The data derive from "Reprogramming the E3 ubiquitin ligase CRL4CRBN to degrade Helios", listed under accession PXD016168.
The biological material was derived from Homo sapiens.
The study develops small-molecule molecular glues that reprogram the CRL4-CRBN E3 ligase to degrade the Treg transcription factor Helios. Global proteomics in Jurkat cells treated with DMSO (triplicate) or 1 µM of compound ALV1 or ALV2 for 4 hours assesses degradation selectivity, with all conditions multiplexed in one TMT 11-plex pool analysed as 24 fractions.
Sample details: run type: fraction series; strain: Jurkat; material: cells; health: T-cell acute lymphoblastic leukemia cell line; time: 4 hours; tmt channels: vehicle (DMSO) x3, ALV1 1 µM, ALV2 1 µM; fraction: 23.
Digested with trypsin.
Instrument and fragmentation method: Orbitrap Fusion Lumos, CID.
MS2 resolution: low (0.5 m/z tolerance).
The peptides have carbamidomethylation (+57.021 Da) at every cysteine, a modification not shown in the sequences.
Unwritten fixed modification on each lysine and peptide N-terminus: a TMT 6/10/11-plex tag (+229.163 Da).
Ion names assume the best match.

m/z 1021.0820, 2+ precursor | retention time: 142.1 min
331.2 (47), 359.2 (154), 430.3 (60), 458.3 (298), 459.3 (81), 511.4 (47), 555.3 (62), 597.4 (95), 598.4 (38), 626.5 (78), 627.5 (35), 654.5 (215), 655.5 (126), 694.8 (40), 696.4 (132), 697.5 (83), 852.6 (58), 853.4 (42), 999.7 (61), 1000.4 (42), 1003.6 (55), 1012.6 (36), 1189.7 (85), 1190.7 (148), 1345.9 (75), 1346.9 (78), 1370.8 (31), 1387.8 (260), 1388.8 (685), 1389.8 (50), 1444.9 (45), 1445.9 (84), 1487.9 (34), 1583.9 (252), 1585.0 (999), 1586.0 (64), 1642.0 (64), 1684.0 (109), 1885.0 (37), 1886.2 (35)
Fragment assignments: {"458.3": "b2", "1387.8": "y13", "1583.9": "y15", "654.5": "b4", "359.2": "b1", "696.4": "y6", "597.4": "y5", "1189.7": "y11", "459.3": "b2 13C", "1346.9": "b11 13C", "626.5": "a4", "1345.9": "b11", "555.3": "b3", "430.3": "a2", "852.6": "b6", "1003.6": "y9-H2O", "511.4": "y9++", "331.2": "a1", "1444.9": "b12", "598.4": "y5 13C", "1370.8": "y13-NH3"}
Peptide candidates:
1. EVPVPTPAPVEVPVPER: 0.99
Mods: only the fixed ones | Calculated monoisotopic mass: 2040.1458 Da | Mass error: +1.8 ppm | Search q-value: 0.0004 | Protein match: Histone-lysine N-methyltransferase SETD1A (SETD1A, O15047) | Measured neutral mass: 2040.149 Da